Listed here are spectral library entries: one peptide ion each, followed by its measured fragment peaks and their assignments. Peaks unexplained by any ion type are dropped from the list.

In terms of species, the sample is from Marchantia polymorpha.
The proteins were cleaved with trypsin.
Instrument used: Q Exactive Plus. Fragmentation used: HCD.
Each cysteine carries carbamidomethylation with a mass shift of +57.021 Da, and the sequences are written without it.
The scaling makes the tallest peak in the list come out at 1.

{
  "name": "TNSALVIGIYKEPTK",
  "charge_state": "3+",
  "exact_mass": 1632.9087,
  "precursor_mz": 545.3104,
  "moz": [935.518, 1048.602, 216.098, 272.160, 765.412, 524.804, 185.165, 345.213, 213.159, 574.339, 371.229, 147.113, 710.419, 630.881, 199.071, 468.263, 185.128, 129.102, 474.257, 709.916, 284.196, 157.133, 456.246, 285.119, 602.350, 357.140, 1147.671, 273.119, 159.077, 878.499, 136.076, 666.396, 292.165, 303.130, 130.086, 286.101, 383.209, 188.103, 198.087, 171.113, 202.082, 758.425, 254.149, 356.156, 270.181, 143.118, 248.161, 383.264, 386.202, 131.081, 327.202, 102.055, 1260.755, 766.930],
  "abundance": [1.00, 0.72, 0.71, 0.68, 0.54, 0.48, 0.48, 0.40, 0.33, 0.32, 0.30, 0.27, 0.25, 0.25, 0.24, 0.24, 0.22, 0.21, 0.20, 0.20, 0.20, 0.18, 0.18, 0.18, 0.17, 0.17, 0.16, 0.16, 0.16, 0.15, 0.14, 0.14, 0.13, 0.12, 0.11, 0.11, 0.10, 0.10, 0.10, 0.09, 0.09, 0.09, 0.08, 0.07, 0.07, 0.07, 0.07, 0.07, 0.06, 0.06, 0.06, 0.05, 0.05, 0.05],
  "ion": ["y8", "y9", "b2", "internal-SAL", "y6", "y9^2+", "internal-LV-CO", "y3", "internal-LV", "y10^2+", "internal-SALV", "y1", "y13^2+ M+1", "y11^2+", "b2-NH3", "y8^2+", "internal-AL", "y1-H2O", "y4", "y13^2+", "internal-ALV", "internal-AL-CO", "y4-H2O", "b3-H2O", "y5", "b4-NH3", "y10", "internal-NSA", "internal-SA", "y7", "imm. Y", "y12^2+", "internal-YK", "b3", "y1-NH3", "b3-NH3", "y6^2+", "a2", "b2-H2O", "internal-IG", "internal-NS", "y14-NH3^2+", "internal-SAL-H2O", "b4-H2O", "internal-VIG", "internal-IG-CO", "y2", "internal-LVIG", "internal-NSAL", "internal-SA-CO", "y3-H2O", "imm. E", "y11", "y14^2+"]
}
Estimated confidence: 0.99

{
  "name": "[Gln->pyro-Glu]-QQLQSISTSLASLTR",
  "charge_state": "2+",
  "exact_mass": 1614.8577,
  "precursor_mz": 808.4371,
  "moz": [935.514, 1135.630, 353.181, 550.261, 1048.596, 242.149, 481.240, 476.283, 848.482, 240.097, 547.321, 747.436, 325.187, 568.271, 663.346, 370.208, 1263.681, 660.403, 175.119, 276.167, 311.170, 623.345, 101.071, 198.087, 389.249, 216.098, 329.180, 917.499, 1117.614, 201.123, 768.386, 453.244],
  "abundance": [1.00, 0.44, 0.38, 0.28, 0.25, 0.24, 0.20, 0.18, 0.16, 0.16, 0.14, 0.14, 0.13, 0.13, 0.12, 0.09, 0.08, 0.08, 0.08, 0.08, 0.07, 0.06, 0.06, 0.06, 0.05, 0.05, 0.04, 0.04, 0.03, 0.03, 0.02, 0.02],
  "ion": ["y9", "y11", "b3", "b5-H2O", "y10", "internal-QL", "b4", "y4", "y8", "b2", "y5", "y7", "a3", "b5", "b6-H2O", "internal-QLQ", "y12", "y6", "y1", "y2", "internal-LQS-H2O", "y12-H2O^2+", "imm. Q", "internal-QS-H2O", "y3", "internal-QS", "internal-LQS", "y9-H2O", "y11-H2O", "internal-SI", "b7", "a4"]
}
Estimated confidence: 0.99